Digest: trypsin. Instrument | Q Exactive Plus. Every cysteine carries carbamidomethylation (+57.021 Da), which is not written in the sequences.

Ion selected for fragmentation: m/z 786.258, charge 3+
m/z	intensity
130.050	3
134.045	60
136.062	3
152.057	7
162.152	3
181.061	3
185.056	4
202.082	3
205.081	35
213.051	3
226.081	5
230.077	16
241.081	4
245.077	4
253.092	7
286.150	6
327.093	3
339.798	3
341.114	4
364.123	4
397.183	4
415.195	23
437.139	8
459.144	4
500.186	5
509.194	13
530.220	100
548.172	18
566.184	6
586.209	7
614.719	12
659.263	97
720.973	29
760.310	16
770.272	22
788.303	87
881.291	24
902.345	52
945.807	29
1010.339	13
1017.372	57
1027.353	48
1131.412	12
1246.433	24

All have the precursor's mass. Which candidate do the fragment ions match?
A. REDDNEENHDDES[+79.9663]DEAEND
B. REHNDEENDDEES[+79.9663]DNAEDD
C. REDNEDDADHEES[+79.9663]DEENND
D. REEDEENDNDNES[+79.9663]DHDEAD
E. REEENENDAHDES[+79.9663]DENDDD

D
The number of matched b and y ions is 2 for A, 2 for B, 2 for C, 13 for D and 3 for E.

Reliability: very high, 99%
Fragment matches: {"134.045": "y1 +D", "205.081": "y2 +A", "586.209": "y5 +HDE", "286.150": "b2 +RE", "415.195": "b3 +E", "530.220": "b4 +D", "659.263": "b5 +E", "788.303": "b6 +E", "902.345": "b7 +N", "1017.372": "b8 +D", "509.194": "b8 2+", "1131.412": "b9 +N", "1246.433": "b10 +D", "397.183": "b3-H2O", "500.186": "b8-H2O 2+", "614.719": "b10-H2O 2+", "945.807": "b15-H2O 2+", "760.310": "a6", "202.082": "int ND-CO", "230.077": "int ND", "245.077": "int ED", "253.092": "int DH", "459.144": "int NDND"}